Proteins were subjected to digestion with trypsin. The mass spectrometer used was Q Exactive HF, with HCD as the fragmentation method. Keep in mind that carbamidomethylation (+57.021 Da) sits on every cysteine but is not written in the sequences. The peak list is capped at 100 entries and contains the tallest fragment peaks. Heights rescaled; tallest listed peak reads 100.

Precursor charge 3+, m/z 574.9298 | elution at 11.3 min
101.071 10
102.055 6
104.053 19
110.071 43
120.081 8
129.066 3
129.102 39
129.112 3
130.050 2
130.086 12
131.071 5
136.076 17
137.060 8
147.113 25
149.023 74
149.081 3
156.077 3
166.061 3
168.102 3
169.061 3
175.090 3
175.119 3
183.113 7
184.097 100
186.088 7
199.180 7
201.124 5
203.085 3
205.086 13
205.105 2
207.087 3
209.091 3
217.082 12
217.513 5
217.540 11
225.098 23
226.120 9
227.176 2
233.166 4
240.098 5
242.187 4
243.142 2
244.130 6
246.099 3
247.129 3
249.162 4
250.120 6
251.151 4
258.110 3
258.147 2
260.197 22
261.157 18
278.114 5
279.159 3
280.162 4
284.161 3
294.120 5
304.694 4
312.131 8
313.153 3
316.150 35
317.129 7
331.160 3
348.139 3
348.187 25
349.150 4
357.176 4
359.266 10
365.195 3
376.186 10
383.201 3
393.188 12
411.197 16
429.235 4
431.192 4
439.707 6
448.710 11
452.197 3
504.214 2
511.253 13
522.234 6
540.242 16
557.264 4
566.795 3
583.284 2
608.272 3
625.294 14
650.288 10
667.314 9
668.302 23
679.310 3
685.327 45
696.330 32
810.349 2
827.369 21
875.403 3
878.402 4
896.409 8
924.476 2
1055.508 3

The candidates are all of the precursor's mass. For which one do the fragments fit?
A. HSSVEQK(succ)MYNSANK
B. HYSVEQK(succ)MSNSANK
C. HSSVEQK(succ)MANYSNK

C = HSSVEQK(succ)MANYSNK. b and y ions matched: 11 for A, 3 for B and 15 for C.

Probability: 0.99
Ions assigned: {"Q immonium": 101.07, "E immonium": 102.06, "M immonium": 104.05, "H immonium": 110.07, "y1-H2O": 129.10, "y1-NH3": 130.09, "Y immonium": 136.08, "y1": 147.11, "int. MA-CO": 175.09, "int. AN": 186.09, "int. MA": 203.09, "b2-H2O": 207.09, "b2": 225.10, "int. EQ-H2O": 240.10, "y2-NH3": 244.13, "int. NY-CO": 250.12, "int. EQ": 258.11, "y2": 261.16, "int. NY": 278.11, "b3-H2O": 294.12, "b3": 312.13, "y5^2+": 313.15, "int. SVE": 316.15, "int. MAN": 317.13, "y3-NH3": 331.16, "y3": 348.19, "int. ANY": 349.15, "int. QK(succ)": 357.18, "a4": 383.20, "b4-H2O": 393.19, "b4": 411.20, "b7-H2O^2+": 439.71, "b7^2+": 448.71, "y4": 511.25, "b5-H2O": 522.23, "b5": 540.24, "y5-NH3": 608.27, "y5": 625.29, "b6-H2O": 650.29, "b6": 668.30, "y6-NH3": 679.31, "y6": 696.33, "y7-NH3": 810.35, "y7": 827.37, "b7-H2O": 878.40, "b7": 896.41}